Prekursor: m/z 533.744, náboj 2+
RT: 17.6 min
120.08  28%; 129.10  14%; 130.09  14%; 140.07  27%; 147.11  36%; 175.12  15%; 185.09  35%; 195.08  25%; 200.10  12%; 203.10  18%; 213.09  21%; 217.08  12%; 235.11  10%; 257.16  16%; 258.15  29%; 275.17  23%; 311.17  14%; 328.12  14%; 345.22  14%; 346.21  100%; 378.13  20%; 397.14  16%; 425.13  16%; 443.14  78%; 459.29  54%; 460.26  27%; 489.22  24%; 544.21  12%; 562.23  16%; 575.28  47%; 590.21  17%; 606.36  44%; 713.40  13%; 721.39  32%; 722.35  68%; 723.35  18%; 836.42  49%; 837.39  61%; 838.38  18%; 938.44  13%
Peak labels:
ion	m/z
immonium F	120.08
y1	175.12
y3	345.22
int. DFD	378.13
y4	460.26
y9-H2O^2	489.22
y5	575.28
y6	722.35
y7	837.39
y8	938.44
Rank 1: AGTDFDDVAR
Match confidence: confident
Formula: C44H67N13O18
Theoretical neutral mass: 1065.4727 Da
Matched intensity: 28%
Bonds covered: 7 of 9
From protein: Uncharacterized protein (I4F81_006962, A0ACC3C373)
Residues: 61-70
Neutral mass: 1065.473 Da
Termini: one end was not made by the enzyme

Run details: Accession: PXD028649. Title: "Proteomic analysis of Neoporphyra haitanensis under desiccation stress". The sample was sourced from Pyropia haitanensis. Sample conditions: material: thalli; treatment: desiccation to 5% relative water content. The digestion used trypsin. Spectra were acquired by HCD fragmentation; the instrument was Orbitrap Fusion Lumos.